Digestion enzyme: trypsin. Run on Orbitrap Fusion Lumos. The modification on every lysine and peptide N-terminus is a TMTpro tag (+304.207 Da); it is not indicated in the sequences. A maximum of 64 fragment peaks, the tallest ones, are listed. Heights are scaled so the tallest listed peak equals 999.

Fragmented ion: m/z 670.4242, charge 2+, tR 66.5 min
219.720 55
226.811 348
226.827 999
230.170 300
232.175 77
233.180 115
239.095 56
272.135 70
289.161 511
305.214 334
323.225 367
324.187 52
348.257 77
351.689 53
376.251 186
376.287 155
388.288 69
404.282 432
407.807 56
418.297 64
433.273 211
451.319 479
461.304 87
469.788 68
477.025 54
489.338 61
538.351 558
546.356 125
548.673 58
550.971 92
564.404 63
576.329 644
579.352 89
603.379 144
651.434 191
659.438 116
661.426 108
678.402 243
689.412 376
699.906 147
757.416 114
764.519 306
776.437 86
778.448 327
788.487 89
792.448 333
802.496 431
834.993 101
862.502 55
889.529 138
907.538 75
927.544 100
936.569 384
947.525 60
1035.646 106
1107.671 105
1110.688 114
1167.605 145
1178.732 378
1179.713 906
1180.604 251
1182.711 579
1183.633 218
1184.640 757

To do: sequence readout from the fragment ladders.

The precursor ion at m/z 670.4242 carries charge 2+, so its neutral mass is 1338.834 Da.

In the y series, reading runs from the C-terminus and begins at water plus a proton (19.018):
y1 451.319: +432.301 = K(+304.21)
y2 538.351: +87.032 = S
y3 651.434: +113.083 = L/I
y4 764.519: +113.085 = L/I
y6 936.569: +172.050 = possibly D + G
MH+ minus the last y ion: 403.27 = V with the terminal +304.21

Stepping through the b ions from the N-terminus, beginning from a proton (1.007):
b1 404.282: +403.275 = V with the terminal +304.21
b2 461.304: +57.022 = G
b3 576.329: +115.025 = D
b4 689.412: +113.083 = L/I
b5 802.496: +113.084 = L/I
b6 889.529: +87.033 = S
The whole peptide (MH+ - H2O) lies 432.30 above the last b ion, matching K(+304.21)

So the match is VGDLISK, and its mass works out to 1338.837 Da. Note that the steps do not separate L from I.

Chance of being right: 0.99
Matched peaks:
y1 451.319
y2 538.351
y3 651.434
y4 764.519
y6 936.569
b1 404.282
b2 461.304
b3 576.329
b4 689.412
b5 802.496
b6 889.529
a1 376.287
cleaved tag 305.214